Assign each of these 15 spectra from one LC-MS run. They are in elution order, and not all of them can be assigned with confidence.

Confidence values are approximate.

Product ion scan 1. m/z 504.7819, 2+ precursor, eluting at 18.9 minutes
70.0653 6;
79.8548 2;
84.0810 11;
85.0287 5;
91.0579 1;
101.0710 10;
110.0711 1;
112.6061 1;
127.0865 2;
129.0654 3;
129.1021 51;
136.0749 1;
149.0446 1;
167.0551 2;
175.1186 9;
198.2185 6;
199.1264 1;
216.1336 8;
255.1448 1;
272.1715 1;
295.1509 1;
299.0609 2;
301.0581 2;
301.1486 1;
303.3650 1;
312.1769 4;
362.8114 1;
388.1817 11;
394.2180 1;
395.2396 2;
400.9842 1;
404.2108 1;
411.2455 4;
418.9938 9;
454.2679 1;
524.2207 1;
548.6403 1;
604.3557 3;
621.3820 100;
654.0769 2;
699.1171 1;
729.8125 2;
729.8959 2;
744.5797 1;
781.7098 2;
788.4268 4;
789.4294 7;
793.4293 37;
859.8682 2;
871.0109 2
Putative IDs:
1. SKGDPIVHR, probability 0.99
Calculated monoisotopic mass: 1007.5512 Da
Mass error: -2.0 ppm
Cleavages seen: 5 of 8
Protein match: Heat shock protein 70 (Hsp70)-4, putative (C4QFX9)
Measured neutral mass: 1007.549 Da
Stretches of unproven order: S1-K2, G3-D4, P5-I6
Identified fragments:
y5 621.38
y7 793.43
imm K-NH3 84.08
b4 388.18
y1 175.12
b2 216.13
imm P 70.07
y3 411.25
y2 312.18
y5-NH3 604.36
KGD internal 301.15
b3-H2O 255.14
y3-NH3 394.22
y2-NH3 295.15
imm H 110.07

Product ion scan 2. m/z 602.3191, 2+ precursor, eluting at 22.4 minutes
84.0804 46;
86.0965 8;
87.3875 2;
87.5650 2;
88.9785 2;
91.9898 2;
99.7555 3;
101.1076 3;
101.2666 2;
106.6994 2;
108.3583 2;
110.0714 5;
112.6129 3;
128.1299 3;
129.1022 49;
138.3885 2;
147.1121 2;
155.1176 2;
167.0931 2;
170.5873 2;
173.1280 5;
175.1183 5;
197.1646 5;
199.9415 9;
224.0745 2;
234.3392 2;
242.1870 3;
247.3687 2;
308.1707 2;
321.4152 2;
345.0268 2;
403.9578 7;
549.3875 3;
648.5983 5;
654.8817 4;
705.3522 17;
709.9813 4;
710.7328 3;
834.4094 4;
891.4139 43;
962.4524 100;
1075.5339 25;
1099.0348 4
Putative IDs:
1. KLQKDGSGNEK, probability 0.90
Calculated monoisotopic mass: 1202.6255 Da
Mass error: -1.6 ppm
Cleavages seen: 4 of 10
Protein match: G_PROTEIN_RECEP_F1_2 domain-containing protein (G4VAR9)
Measured neutral mass: 1202.624 Da
Stretches of unproven order: K4-E10
Identified fragments:
y9 962.45
y1-H2O 129.10
imm K-NH3 84.08
y10 1075.53
imm L/I 86.10
y8 834.41
b2 242.19
a1 101.11
y1 147.11

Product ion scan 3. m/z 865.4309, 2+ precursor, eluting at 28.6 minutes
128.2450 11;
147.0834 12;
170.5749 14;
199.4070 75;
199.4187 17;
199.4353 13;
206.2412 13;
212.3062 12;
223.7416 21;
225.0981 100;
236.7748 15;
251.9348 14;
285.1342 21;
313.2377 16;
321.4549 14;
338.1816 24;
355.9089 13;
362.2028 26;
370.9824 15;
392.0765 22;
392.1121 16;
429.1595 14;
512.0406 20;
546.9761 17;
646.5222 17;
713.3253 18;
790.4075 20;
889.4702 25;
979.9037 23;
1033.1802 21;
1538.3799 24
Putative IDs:
1. SHIM(+15.99)EVQVNGGTVSQK, probability 0.90
Calculated monoisotopic mass: 1728.8465 Da
Mass error: +0.4 ppm
Cleavages seen: 6 of 15
Protein match: Putative 60s ribosomal protein L3 (A0A3Q0KFH7)
Measured neutral mass: 1728.847 Da
Stretches of unproven order: S1-H2, M4-V6, N9-V13, S14-K16
Identified fragments:
b2 225.10
y3 362.20
y9 889.47
b3 338.18
y8 790.41
b6 713.33

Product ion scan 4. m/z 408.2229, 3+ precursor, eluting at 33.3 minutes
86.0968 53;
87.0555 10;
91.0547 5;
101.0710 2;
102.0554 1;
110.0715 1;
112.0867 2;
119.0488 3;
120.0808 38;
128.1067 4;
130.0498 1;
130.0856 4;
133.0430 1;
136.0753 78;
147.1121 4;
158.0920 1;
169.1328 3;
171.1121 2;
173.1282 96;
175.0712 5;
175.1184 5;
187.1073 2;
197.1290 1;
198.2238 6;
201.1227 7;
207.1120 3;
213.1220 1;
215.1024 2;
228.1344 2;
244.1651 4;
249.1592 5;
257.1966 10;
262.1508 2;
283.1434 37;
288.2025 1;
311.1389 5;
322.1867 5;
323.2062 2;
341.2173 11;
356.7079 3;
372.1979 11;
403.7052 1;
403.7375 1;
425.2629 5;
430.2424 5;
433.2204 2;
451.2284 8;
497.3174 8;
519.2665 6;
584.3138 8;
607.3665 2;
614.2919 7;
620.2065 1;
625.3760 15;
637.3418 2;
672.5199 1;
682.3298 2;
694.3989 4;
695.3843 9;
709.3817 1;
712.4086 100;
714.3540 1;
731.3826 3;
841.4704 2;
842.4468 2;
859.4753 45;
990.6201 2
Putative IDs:
1. SLYFSQRPPK, probability 0.99
Calculated monoisotopic mass: 1221.6506 Da
Mass error: -3.1 ppm
Cleavages seen: 8 of 9
Measured neutral mass: 1221.647 Da
Stretches of unproven order: S1-L2
Identified fragments:
y6 712.41
a2 173.13
imm Y 136.08
imm L/I 86.10
y7 859.48
imm F 120.08
YF-CO internal 283.14
y5 625.38
SQR internal 372.20
y3 341.22
y6-NH3 695.38
y4 497.32
b2 201.12
FSQR internal 519.27
y4 2+ 249.16
YF internal 311.14
y7 2+ 430.24
y6-H2O 694.40
y2 244.17
y1 147.11
y1-NH3 130.09
y6 2+ 356.71
y7-H2O 841.47
imm Q 101.07
y7-NH3 842.45
y3 2+ 171.11
y3-H2O 323.21
imm R-NH3 112.09

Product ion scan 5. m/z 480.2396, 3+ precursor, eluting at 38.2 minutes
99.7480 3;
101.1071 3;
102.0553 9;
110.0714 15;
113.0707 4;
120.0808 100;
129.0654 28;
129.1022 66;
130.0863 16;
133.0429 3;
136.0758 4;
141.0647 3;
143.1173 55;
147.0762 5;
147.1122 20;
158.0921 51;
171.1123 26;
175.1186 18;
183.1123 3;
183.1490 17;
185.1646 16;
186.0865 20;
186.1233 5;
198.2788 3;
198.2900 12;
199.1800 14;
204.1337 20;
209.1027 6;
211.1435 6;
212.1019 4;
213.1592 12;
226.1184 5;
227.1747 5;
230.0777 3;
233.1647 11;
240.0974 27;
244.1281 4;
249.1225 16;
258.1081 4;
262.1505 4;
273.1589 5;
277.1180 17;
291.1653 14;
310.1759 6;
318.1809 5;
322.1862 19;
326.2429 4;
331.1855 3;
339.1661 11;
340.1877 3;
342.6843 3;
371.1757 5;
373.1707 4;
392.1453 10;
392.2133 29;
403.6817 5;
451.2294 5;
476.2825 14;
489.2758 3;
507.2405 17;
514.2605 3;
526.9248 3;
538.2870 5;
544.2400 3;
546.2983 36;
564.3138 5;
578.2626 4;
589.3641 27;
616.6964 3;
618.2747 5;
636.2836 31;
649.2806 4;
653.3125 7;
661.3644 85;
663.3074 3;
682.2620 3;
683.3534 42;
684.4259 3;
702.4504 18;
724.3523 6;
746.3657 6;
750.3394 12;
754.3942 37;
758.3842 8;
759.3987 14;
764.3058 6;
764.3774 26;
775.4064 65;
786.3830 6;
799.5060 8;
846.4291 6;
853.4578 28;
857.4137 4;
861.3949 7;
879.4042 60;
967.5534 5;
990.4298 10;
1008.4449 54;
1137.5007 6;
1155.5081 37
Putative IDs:
1. IGLFEDKEDTSGK, probability 0.99
Calculated monoisotopic mass: 1437.6987 Da
Mass error: -1.2 ppm
Cleavages seen: 12 of 12
Protein match: Calcium-transporting ATPase (SMA1, Q27779)
Measured neutral mass: 1437.697 Da
Stretches of unproven order: none
Identified fragments:
imm F 120.08
y1-H2O 129.10
y8 879.40
a2 143.12
y9 1008.44
y10 1155.51
y6 636.28
y4 392.21
y7 764.38
b2 171.11
y2 204.13
y1 147.11
y5 507.24
y1-NH3 130.09
y3 291.17
FED internal 392.15
y9-H2O 990.43
imm E 102.06
y8-H2O 861.39
y7-H2O 746.37
y10-H2O 1137.50
y2-H2O 186.12
GLF internal 318.18
y6-H2O 618.27
y10 2+ 578.26
EDK internal 373.17
y12 2+ 663.31
imm K 101.11
Probably co-isolated: EQVLIVAHGNSLR (3+, m/z 479.27): y1 175.12, b2 258.11, y4 489.28, y5 546.30, y6 683.35, y7 754.39, y8 853.46

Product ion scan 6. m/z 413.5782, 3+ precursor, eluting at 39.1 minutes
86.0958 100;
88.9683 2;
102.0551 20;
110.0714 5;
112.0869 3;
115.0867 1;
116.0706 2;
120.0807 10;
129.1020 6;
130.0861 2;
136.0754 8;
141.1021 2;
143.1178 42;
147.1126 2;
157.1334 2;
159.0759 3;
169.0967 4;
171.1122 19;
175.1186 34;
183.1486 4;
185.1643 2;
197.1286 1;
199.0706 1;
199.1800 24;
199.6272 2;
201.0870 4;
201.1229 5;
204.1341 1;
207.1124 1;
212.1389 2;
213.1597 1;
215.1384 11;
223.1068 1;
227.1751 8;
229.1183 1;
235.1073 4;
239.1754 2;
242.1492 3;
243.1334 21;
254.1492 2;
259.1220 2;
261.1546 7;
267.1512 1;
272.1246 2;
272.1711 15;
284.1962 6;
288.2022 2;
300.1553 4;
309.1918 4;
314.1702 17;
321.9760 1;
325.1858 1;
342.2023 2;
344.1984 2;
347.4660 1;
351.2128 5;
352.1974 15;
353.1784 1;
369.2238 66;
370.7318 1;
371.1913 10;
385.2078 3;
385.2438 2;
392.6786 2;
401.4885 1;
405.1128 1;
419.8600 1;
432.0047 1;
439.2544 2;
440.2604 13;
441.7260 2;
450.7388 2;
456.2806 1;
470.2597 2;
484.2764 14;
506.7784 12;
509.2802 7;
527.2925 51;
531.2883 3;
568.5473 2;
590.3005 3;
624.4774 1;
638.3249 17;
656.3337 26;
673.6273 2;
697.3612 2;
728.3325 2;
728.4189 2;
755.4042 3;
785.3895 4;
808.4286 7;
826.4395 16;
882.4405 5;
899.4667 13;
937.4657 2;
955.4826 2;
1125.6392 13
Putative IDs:
1. ILLPDRENIR, probability 0.99
Calculated monoisotopic mass: 1237.7143 Da
Mass error: -1.2 ppm
Cleavages seen: 7 of 9
Measured neutral mass: 1237.713 Da
Stretches of unproven order: P4-D5, E7-N8
Identified fragments:
imm L/I 86.10
y1 175.12
a2 199.18
imm E 102.06
y7 899.47
y9 1125.64
y8 2+ 506.78
b2 227.18
y7-NH3 882.44
y6-NH3 785.39
y4 531.29
imm R-NH3 112.09
y5 2+ 344.20
LLPD internal 439.25
y2 288.20
y7-NH3 2+ 441.73
Probably co-isolated: AVIEAVESAPPR (3+, m/z 413.56): b2 171.11, y2 272.17, b3 284.20, y3 369.22, y4 440.26, b5 484.28, y5 527.29, y6 656.33, y7 755.40, y8 826.44, y9 955.48

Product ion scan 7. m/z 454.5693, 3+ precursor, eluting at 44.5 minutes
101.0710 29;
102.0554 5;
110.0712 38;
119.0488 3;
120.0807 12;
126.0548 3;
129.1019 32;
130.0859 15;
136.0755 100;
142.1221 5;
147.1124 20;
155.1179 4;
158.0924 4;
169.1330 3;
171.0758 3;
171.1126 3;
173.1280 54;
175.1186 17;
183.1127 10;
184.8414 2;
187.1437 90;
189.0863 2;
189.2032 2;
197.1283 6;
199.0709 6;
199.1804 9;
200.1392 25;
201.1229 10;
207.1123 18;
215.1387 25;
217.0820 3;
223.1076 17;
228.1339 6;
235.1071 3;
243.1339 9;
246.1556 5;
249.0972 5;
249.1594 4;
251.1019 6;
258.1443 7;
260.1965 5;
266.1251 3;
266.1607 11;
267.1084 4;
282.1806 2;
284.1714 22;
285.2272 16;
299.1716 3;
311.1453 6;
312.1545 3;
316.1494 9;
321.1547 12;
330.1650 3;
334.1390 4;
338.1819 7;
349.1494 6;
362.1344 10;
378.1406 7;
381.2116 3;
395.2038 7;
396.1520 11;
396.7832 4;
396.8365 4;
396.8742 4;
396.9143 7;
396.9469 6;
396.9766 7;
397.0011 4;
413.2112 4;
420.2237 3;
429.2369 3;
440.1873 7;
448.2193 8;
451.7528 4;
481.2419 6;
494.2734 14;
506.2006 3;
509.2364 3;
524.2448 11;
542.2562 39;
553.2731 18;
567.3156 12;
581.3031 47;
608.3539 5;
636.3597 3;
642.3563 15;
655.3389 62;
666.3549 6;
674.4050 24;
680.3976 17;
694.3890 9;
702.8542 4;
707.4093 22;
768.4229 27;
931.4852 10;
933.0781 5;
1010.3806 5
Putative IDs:
1. TLESYLIEEHK, probability 0.99
Calculated monoisotopic mass: 1360.6874 Da
Mass error: -1.0 ppm
Cleavages seen: 8 of 10
Protein match: Vacuolar protein sorting-associated protein 35 (A0A3Q0KT62)
Measured neutral mass: 1360.686 Da
Stretches of unproven order: T1-L2, E3-S4
Identified fragments:
imm Y 136.08
a2 187.14
y5 655.34
y4 542.26
imm H 110.07
y1-H2O 129.10
y6 768.42
b2 215.14
y2 284.17
y1 147.11
y3 2+ 207.11
SY-CO internal 223.11
y1-NH3 130.09
y2-H2O 266.16
EEH internal 396.15
y4-H2O 524.24
y7 931.49
LE internal 243.13
EEH-H2O internal 378.14
y3-H2O 395.20
SY internal 251.10
ES-H2O internal 199.07
b2-H2O 197.13
EH-H2O internal 249.10
imm E 102.06
EH internal 267.11
y3 413.21
IEEH internal 509.24
LES internal 330.17
ES internal 217.08
LES-H2O internal 312.15
ES-CO internal 189.09
Probably co-isolated: SSHQLLLSGVYR (3+, m/z 453.91): y1 175.12, y2 338.18, b4 440.19, y4 494.27, b5 553.27, y5 581.30, b6 666.35, y6 694.39

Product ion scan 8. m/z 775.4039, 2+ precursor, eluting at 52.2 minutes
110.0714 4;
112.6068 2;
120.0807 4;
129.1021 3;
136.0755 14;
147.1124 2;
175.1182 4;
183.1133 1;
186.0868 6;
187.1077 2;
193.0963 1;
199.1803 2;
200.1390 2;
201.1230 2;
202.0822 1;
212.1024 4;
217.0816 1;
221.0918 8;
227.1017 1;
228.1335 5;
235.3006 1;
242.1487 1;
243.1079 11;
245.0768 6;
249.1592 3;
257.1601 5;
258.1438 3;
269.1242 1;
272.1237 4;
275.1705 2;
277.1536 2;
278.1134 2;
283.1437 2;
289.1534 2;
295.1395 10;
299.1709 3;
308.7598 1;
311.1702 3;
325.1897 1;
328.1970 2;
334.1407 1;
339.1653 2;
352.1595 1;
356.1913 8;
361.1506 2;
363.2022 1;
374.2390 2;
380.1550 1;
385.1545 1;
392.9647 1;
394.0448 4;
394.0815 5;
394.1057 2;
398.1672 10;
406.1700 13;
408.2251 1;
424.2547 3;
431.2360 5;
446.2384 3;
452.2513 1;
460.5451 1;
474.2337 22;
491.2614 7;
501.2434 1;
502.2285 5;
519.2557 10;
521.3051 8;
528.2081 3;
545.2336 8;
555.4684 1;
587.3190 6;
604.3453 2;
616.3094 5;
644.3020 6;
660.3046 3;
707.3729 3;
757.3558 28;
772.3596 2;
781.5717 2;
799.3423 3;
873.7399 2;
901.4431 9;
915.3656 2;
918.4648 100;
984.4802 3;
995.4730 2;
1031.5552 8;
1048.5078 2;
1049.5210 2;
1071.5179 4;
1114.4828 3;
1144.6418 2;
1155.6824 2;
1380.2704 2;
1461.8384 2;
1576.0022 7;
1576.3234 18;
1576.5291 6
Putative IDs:
1. YGGQLIPNGEFVQK, probability 0.99
Calculated monoisotopic mass: 1548.7936 Da
Mass error: -0.3 ppm
Cleavages seen: 10 of 13
Measured neutral mass: 1548.793 Da
Stretches of unproven order: Y1-G2, P7-N8, G9-E10
Identified fragments:
y8 918.46
imm Y 136.08
b4 406.17
GGQ internal 243.11
b5 519.26
PNGE internal 398.17
y8-NH3 901.44
GGQL internal 356.19
b2 221.09
y4 521.31
PNGEF internal 545.23
y9 1031.56
a5 491.26
PNGEFV internal 644.30
b5-NH3 502.23
y2-H2O 257.16
imm F 120.08
y1-H2O 129.10
GQL internal 299.17
y2-NH3 258.14
y6 707.37
b3 278.11
y1 147.11
y10 1144.64
y3 374.24
y2 275.17
b5-H2O 501.24
GEF internal 334.14
PNG internal 269.12
a2 193.10

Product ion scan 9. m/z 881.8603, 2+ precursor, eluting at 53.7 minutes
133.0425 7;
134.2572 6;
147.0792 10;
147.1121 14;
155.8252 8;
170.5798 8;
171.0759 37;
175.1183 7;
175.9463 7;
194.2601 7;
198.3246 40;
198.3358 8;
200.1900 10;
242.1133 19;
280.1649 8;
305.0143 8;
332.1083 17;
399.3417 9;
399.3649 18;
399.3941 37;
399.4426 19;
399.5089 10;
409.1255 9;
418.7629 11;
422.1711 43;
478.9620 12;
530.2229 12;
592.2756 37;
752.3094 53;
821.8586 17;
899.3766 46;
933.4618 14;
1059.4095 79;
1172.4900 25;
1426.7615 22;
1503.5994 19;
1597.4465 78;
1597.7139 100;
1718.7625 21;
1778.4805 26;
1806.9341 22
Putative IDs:
1. STATDDLC(+57.02)FC(+57.02)GLC(+57.02)DK, probability 0.99
Calculated monoisotopic mass: 1761.7008 Da
Mass error: +3.0 ppm
Cleavages seen: 8 of 14
Protein match: C2H2-type domain-containing protein (A0A3Q0KD05)
Measured neutral mass: 1761.706 Da
Stretches of unproven order: S1-A3, T4-D6, G11-L12, C13-D14
Identified fragments:
y8 1059.41
y6 752.31
y7 899.38
y3 422.17
b2-H2O 171.08
y5 592.28
y9 1172.49
y12 1503.60
b3-H2O 242.11
TDD internal 332.11
y1 147.11
imm C(cam) 133.04

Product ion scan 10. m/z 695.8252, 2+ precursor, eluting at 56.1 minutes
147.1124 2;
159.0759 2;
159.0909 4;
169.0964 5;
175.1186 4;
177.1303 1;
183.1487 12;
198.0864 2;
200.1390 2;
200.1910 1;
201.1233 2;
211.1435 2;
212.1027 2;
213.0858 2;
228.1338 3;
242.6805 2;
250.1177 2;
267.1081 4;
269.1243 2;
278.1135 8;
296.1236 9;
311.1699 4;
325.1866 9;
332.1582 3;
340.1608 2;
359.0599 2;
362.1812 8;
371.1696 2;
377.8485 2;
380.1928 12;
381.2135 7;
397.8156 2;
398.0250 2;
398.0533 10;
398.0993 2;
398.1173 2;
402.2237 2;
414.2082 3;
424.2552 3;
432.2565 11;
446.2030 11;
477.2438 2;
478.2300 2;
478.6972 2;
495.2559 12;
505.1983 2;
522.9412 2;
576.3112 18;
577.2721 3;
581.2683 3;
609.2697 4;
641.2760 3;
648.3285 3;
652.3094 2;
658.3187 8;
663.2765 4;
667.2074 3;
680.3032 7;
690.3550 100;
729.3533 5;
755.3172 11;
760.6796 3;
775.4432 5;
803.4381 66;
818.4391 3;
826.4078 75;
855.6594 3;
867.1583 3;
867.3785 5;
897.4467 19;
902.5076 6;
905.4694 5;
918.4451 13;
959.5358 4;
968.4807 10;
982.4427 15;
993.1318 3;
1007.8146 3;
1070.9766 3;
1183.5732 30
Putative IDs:
1. (-17.03)-QSPINLNTM(+15.99)SMR, probability 0.55
2. (-17.03)-QSPINLNTMSM(+15.99)R, probability 0.35
Protein match: carbonic anhydrase (G4VP62)
Measured neutral mass: 1389.636 Da
Identified fragments (best match):
y8 982.44
y8-CH4SO 918.45
y6 755.32
b3 296.12
b3-H2O 278.11
y1 175.12
y5 641.28
y5-CH4SO 577.27
Probably co-isolated: HELPVNLVGASAAPAYNYAK (3+, m/z 695.70): y1 147.11, b2 267.11, b3 380.19, y3 381.21, b4 477.24, y4 495.26, b5 576.31, y5 658.32, b6 690.36, y6 729.35, b7 803.44, y7 826.41, y8 897.45, b8 902.51, b9 959.54, y9 968.48, y12 1183.57

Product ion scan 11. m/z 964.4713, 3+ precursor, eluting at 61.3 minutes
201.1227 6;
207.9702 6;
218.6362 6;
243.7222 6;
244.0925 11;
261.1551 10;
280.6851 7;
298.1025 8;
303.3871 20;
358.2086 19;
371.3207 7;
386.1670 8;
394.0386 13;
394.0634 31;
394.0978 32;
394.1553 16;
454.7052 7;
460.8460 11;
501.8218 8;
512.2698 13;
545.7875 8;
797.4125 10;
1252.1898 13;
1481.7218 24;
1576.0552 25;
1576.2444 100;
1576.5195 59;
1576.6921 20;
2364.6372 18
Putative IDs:
1. AANEVVEWPSLVDPDDTQKPDNIPNK, probability 0.60
Measured neutral mass: 2890.392 Da
Identified fragments:
y13 1481.72
y3 358.21
y7 797.41
y2 261.16
b4 386.17

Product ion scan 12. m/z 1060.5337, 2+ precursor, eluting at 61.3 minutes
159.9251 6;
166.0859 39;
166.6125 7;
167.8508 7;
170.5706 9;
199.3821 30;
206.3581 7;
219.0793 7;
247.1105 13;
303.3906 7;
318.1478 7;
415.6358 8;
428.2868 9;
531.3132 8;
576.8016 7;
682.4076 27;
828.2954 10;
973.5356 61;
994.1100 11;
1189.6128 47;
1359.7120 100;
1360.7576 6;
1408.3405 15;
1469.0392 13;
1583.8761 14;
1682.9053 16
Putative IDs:
1. VM(+15.99)AENSLGLSEPLMTSSPIK, probability 0.90
Calculated monoisotopic mass: 2119.0541 Da
Mass error: -0.6 ppm
Cleavages seen: 6 of 19
Measured neutral mass: 2119.053 Da
Stretches of unproven order: V1-M2, E4-L7, G8-L9, S10-E11, P12-T15, S16-K20
Identified fragments:
y13 1359.71
y9 973.54
y11 1189.61
b2 247.11
y5 531.31
b3 318.15
M(+15.99)A internal 219.08

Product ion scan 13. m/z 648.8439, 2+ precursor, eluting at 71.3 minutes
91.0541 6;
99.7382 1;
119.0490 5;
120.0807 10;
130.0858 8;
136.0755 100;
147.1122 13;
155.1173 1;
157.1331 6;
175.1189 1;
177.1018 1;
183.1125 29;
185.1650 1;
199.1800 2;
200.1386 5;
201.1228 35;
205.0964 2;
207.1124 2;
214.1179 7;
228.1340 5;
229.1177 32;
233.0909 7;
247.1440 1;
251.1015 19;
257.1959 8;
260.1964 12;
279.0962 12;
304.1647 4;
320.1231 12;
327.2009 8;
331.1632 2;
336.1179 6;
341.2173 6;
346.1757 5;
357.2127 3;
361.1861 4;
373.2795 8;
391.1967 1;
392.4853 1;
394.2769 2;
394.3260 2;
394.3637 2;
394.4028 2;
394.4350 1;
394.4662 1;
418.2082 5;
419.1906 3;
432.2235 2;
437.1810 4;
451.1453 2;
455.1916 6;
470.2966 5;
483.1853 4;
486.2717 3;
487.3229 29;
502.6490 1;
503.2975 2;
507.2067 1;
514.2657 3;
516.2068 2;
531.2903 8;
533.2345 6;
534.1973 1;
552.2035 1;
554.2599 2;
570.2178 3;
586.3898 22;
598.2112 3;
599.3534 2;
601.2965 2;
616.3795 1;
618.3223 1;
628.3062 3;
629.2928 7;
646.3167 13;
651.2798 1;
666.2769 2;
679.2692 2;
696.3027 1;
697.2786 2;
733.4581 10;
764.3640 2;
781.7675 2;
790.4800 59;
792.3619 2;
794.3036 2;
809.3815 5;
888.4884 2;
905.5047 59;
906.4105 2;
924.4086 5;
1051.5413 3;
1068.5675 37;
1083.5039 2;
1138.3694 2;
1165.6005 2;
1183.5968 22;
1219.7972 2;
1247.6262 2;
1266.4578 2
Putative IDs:
1. LDYDGFVNLIK, probability 0.99
Calculated monoisotopic mass: 1295.6762 Da
Mass error: -2.2 ppm
Cleavages seen: 10 of 10
Protein match: Myosin regulatory light chain, putative (G4LUD9)
Measured neutral mass: 1295.673 Da
Stretches of unproven order: none
Identified fragments:
imm Y 136.08
y7 790.48
y8 905.50
y9 1068.57
a2 201.12
b2 229.12
y4 487.32
y10 1183.60
y5 586.39
DY-CO internal 251.10
y1 147.11
DY internal 279.10
DGF internal 320.12
y2 260.20
imm F 120.08
y6 733.46
y1-NH3 130.09
y3 373.28
VNL internal 327.20
VN internal 214.12
NLI internal 341.22
YDG internal 336.12
y4-NH3 470.30
GFVN internal 418.21
NL internal 228.13
b8 924.41
NL-CO internal 200.14
GFV internal 304.16
FVN internal 361.19
YDGF internal 483.19
DGFV internal 419.19
y9-NH3 1051.54
DYDG internal 451.15
GF internal 205.10
FV internal 247.14
GF-CO internal 177.10
b4 507.21

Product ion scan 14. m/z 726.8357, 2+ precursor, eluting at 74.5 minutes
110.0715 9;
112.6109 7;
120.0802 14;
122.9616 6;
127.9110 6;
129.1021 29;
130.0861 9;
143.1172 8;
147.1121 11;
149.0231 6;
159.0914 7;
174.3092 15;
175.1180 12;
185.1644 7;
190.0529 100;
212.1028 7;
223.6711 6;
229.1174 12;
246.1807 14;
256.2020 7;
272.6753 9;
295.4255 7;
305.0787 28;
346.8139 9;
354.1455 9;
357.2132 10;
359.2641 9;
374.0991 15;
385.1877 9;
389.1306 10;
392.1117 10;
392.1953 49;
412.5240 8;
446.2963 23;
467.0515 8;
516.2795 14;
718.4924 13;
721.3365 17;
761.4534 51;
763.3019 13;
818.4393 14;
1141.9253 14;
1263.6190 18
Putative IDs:
1. (+42.01)-M(+15.99)DSADNPFASLVK, probability 0.99
Calculated monoisotopic mass: 1451.6602 Da
Mass error: -2.3 ppm
Cleavages seen: 8 of 12
Protein match: Ubiquitin conjugation factor E4 A (A0A3Q0KDX8)
Measured neutral mass: 1451.657 Da
Stretches of unproven order: A4-N6, P7-A9
Identified fragments:
b1 190.05
y7 761.45
y1-H2O 129.10
b2 305.08
y4 446.30
y12 1263.62
b3-H2O 374.10
y2 246.18
imm F 120.08
PFASL internal 516.28
y1 147.11
DSAD internal 389.13
b3 392.11
y3 359.26
y1-NH3 130.09
NP internal 212.10

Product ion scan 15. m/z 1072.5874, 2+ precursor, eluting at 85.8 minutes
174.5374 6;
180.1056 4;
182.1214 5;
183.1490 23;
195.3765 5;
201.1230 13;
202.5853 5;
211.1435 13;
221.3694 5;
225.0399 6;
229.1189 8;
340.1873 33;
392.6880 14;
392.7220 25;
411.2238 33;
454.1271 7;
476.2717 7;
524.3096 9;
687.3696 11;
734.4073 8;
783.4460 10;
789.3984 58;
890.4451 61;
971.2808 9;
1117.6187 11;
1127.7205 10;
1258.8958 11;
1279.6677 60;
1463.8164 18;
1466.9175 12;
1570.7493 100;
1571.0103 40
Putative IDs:
1. EVLPIEAIYLITPTDESLK, probability 0.90
Calculated monoisotopic mass: 2143.1664 Da
Mass error: -2.9 ppm
Cleavages seen: 6 of 18
Measured neutral mass: 2143.160 Da
Stretches of unproven order: E1-V2, L3-E6, A7-I8, Y9-I11, P13-D15, E16-K19
Identified fragments:
y8 890.45
y11 1279.67
y7 789.40
PIEA internal 411.22
PIE internal 340.19
y13 1463.82
a2 201.12
PIEAIY internal 687.37
PIEAI internal 524.31
b7-H2O 734.41
b2 229.12
y4 476.27

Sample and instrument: Sample source (organism): Schistosoma mansoni. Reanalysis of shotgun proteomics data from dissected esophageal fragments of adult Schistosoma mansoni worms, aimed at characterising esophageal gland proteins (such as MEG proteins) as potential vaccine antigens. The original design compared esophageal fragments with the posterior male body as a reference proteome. Sample conditions: material: esophageal fragment of adult worm; time: adult, 45 days after mouse infection. Proteins were subjected to digestion with trypsin. Recorded on Q Exactive HF.